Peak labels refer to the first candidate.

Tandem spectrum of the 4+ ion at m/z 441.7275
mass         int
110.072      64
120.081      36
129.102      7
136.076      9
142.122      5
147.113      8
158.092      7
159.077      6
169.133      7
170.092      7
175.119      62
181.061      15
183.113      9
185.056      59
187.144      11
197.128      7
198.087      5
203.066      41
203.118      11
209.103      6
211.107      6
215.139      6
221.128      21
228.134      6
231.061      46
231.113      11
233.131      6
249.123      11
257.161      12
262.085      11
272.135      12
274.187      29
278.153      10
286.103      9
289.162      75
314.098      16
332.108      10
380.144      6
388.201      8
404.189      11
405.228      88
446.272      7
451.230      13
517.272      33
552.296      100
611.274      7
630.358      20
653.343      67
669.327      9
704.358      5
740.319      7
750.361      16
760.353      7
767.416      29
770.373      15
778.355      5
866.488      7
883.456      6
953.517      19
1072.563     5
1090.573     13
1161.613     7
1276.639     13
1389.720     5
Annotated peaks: 289.162 (y2); 110.072 (imm. H); 175.119 (y1); 517.272 (y4); 767.416 (y6); 630.358 (y5); 953.517 (y8); 1276.639 (y11); 1090.573 (y9); 272.135 (y2-17); 404.189 (y3); 158.092 (y1-17); 1161.613 (y10); 866.488 (y7); 228.134 (b2); 211.107 (b2-17); 1389.720 (y12); 1072.563 (y9-18)
Best hit: LNM(ox)IDAHSVHILDNR - 50%; M(ox)NLIDAHSVHILDNR - 45%
Observed mass: 1762.881 Da

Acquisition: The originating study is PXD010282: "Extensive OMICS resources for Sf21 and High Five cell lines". Organisms in this study: Spodoptera frugiperda and Trichoplusia ni. The sample: strain: Sf21; material: cells; extract: tryptic peptides, high pH reversed-phase prefractionated; method: MaxQuant Andromeda peak list, HCD FTMS. The protease here was trypsin. Charge deconvolution was applied to those fragments whose charge was readable.